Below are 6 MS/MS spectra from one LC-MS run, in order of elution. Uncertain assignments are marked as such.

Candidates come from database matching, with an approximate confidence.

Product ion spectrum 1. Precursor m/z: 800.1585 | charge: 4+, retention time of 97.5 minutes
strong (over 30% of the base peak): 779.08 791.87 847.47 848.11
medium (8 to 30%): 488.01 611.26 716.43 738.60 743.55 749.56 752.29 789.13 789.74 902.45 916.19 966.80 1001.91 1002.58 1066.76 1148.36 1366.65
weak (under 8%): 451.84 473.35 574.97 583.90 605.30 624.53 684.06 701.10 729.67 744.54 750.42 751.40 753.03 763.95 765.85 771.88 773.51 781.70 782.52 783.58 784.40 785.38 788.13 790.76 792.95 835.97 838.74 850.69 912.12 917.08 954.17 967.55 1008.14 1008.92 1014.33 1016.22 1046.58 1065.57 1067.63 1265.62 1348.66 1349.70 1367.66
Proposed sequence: (tmt)-ETQQWYTVTHPVPTPRPGAC(cam)ITNSAR isolated at M+1
Est. probability: 0.99
Annotation:
mz,ion
1046.58,y10
701.10,y13++ +TPR
749.56,y14++ +P
847.47,y16++ +PV
916.19,y17++ +H
611.26,y17+++
966.80,y18++ +T
1016.22,y19++ +V
1066.76,y20++ +T
1148.36,y21++ +Y
716.43,b4
902.45,b5 +W
1065.57,b6 +Y
1265.62,b8 +TV
1366.65,b9 +T
752.29,b10++ +H
1348.66,b9-H2O
743.55,b10-H2O++
791.87,b11-H2O++
1367.66,b9 13C

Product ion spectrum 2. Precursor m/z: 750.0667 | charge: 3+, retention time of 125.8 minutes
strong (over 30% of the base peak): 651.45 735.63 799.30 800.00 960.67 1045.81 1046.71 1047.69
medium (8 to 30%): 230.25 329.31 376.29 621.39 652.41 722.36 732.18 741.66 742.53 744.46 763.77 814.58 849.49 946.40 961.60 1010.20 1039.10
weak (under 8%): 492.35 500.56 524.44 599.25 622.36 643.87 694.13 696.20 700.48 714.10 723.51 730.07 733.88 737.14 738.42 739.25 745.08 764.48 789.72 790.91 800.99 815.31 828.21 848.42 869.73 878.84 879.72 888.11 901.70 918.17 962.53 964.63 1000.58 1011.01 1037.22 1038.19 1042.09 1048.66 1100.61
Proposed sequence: (tmt)-VYEEVLSVTPNDGFAK(tmt) with a sodium ion in place of a proton (+21.982 Da); the site is not settled
Est. probability: 0.90
Annotation:
mz,ion
376.29,y1 +K(tmt)
651.45,y4 +GFA
1100.61,y8
643.87,y10++ +SV
700.48,y11++ +L
814.58,y13++ +EV
960.67,y15++ +YE
329.31,b1 +(tmt)-V
492.35,b2 +Y
621.39,b3 +E
849.49,b5 +EV
799.30,b12++
744.46,p-H2O+++
622.36,b3 13C
652.41,y4 13C

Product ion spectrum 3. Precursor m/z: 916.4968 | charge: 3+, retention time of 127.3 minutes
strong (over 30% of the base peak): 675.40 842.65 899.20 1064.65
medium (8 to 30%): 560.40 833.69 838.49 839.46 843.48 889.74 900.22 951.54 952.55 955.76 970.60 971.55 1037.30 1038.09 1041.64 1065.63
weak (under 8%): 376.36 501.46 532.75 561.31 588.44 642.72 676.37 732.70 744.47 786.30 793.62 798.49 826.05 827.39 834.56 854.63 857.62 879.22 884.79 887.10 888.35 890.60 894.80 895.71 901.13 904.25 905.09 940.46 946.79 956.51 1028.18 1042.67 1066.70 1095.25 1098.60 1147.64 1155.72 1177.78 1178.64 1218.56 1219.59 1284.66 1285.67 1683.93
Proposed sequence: (tmt)-GDVSGVLIAGGEN(deam)GNIILYDPSK(tmt)
Est. probability: 0.85
Lower-ranked matches: (tmt)-GDVSGVLIAGGENGN(deam)IILYDPSK(tmt) 0.10
Annotation (top candidate):
mz,ion
376.36,y1 +K(tmt)
560.40,y3 +PS
675.40,y4 +D
838.49,y5 +Y
951.54,y6 +L
1064.65,y7 +I
1177.78,y8 +I
732.70,y11++ +N(deam)GN
889.74,y15++
501.46,b3 +(tmt)-GDV
588.44,b4 +S
744.47,b6 +GV
857.62,b7 +L
970.60,b8 +I
1041.64,b9 +A
1098.60,b10 +G
1155.72,b11 +G
1284.66,b12 +E
1683.93,b16
842.65,b16++
899.20,b17++ +I
955.76,b18++ +L
1037.30,b19++ +Y
833.69,b16-H2O++
1028.18,b19-H2O++
561.31,y3 13C
676.37,y4 13C
839.46,y5 13C
971.55,b8 13C
1042.67,b9 13C
1065.63,y7 13C
1178.64,y8 13C
1285.67,b12 13C

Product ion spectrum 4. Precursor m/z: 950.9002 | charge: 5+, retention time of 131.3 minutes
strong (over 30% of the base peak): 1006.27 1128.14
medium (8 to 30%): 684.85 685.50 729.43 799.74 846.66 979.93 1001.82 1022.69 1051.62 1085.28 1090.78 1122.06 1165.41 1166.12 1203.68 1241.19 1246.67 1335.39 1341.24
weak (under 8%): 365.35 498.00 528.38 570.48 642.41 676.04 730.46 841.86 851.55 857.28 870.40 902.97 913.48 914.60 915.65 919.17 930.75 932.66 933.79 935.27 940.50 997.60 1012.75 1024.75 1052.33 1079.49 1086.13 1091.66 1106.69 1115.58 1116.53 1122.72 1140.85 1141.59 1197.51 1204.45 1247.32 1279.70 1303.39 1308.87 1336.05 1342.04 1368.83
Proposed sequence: (tmt)-VAQNSPSVENIQTSQAEQAK(tmt)PLQEDILMQNIETVHPFR isolated at M+2
Est. probability: 0.80
Annotation:
mz,ion
1090.78,y18++
846.66,y19+++ +K(tmt)
979.93,y23+++
1051.62,y25+++ +SQ
1085.28,y26+++ +T
1165.41,y28+++ +IQ
1203.68,y29+++ +N
1246.67,y30+++ +E
528.38,b3 +(tmt)-VAQ
642.41,b4 +N
729.43,b5 +S
913.48,b7 +PS
1012.75,b8 +V
1141.59,b9 +E
684.85,b11++ +NI
1106.69,b19++
799.74,y13++ or b13++
730.46,b5 13C
914.60,b7 13C

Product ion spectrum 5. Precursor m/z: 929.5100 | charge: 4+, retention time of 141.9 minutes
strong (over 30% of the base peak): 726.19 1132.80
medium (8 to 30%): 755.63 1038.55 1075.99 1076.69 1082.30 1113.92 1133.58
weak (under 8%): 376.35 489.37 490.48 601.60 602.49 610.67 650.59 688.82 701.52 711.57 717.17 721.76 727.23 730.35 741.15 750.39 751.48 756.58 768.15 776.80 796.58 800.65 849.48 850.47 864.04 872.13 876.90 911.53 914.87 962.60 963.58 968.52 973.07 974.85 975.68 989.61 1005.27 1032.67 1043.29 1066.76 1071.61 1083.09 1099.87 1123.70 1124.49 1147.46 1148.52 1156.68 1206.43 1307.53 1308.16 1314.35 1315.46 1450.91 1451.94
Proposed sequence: (tmt)-DMSPLSETEMALGK(tmt)DVTPPPETEVVLIK(tmt) isolated at M+1
Est. probability: 0.90
Annotation:
mz,ion
376.35,y1 +K(tmt)
489.37,y2 +I
602.49,y3 +L
701.52,y4 +V
1450.91,y11
726.19,y11++
1032.67,b15++
1082.30,b16++ +V
1132.80,b17++ +T
490.48,y2 13C
1451.94,y11 13C

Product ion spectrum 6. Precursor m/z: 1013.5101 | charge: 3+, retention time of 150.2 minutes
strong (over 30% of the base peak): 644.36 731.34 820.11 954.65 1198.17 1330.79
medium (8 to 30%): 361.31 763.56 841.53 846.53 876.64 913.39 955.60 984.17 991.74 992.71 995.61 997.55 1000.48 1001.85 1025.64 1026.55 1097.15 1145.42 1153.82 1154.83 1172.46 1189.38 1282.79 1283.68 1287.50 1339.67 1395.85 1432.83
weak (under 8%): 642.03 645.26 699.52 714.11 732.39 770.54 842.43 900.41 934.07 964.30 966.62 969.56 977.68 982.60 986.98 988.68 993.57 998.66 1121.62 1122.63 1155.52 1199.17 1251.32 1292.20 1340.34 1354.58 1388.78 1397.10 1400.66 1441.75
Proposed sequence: (tmt)-VEQIAAIAQELNELDYYDSPSVN(deam)AR
Est. probability: 0.95
Annotation:
mz,ion
361.31,y3 +N(deam)AR
644.36,y6 +PSV
731.34,y7 +S
846.53,y8 +D
1172.46,y10 +YY
1287.50,y11 +D
1400.66,y12 +L
699.52,b4
770.54,b5 +A
841.53,b6 +A
954.65,b7 +I
1025.64,b8 +A
1153.82,b9 +Q
1282.79,b10 +E
1395.85,b11 +L
820.11,b13++ +NE
876.64,b14++ +L
934.07,b15++ +D
1097.15,b17++ +YY
1198.17,b19++ +DS
1339.67,b22++ +PSV
1432.83,b24++ +N(deam)A
1155.52,y10-NH3
1189.38,b19-H2O++
1330.79,b22-H2O++
645.26,y6 13C
732.39,y7 13C
842.43,b6 13C
955.60,b7 13C
1026.55,b8 13C
1283.68,b10 13C

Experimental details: This one is from Homo sapiens. Digestion of the proteins employed trypsin. Setup: Orbitrap Fusion Lumos, CID. The fragment scans are low resolution (about ±0.5 m/z).